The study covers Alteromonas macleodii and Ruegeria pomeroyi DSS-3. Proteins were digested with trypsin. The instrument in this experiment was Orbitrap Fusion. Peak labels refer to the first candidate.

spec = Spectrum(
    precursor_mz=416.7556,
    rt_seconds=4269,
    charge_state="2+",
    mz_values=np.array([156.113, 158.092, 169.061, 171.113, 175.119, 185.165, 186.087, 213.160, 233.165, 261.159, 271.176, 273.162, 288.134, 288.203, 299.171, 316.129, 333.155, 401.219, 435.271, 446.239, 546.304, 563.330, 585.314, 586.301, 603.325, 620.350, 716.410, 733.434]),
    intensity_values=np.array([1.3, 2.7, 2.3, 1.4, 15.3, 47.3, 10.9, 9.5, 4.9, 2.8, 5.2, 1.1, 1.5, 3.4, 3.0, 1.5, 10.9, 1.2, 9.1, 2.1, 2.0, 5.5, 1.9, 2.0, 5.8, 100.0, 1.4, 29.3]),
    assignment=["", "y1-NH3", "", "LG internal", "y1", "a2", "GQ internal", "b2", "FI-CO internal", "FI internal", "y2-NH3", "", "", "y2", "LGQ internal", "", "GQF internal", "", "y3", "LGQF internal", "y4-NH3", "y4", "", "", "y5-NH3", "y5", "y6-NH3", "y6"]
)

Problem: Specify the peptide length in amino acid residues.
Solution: Number of residues: 7.

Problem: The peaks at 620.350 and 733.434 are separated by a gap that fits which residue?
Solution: It works out to 113.084, which fits leucine or isoleucine (L/I) (residue mass 113.084).

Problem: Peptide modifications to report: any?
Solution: No, there is none to report.

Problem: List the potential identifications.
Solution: VLGQFIR [0.99]

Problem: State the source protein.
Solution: Protein-export protein SecB (secB, Q5LLN4, Ruegeria pomeroyi), residues 19 to 25.